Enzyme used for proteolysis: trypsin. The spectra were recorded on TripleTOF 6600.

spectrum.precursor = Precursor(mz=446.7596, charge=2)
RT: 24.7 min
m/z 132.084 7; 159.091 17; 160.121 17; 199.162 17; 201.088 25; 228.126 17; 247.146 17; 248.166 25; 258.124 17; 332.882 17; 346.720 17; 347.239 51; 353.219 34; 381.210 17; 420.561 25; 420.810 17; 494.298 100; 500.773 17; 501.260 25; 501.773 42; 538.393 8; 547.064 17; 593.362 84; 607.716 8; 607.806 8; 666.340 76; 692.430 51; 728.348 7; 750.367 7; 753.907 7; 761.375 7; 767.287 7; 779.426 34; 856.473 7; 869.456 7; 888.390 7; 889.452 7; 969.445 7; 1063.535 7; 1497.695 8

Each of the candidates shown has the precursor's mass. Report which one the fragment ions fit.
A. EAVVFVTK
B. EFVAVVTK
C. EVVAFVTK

Best fit: A

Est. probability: 99%
What each peak is: b2 (201.088) | int VF (247.146) | y2 (248.166) | y6^2 (346.720) | y3 (347.239) | b4-H2O (381.210) | y4 (494.298) | y5 (593.362) | y6 (692.430)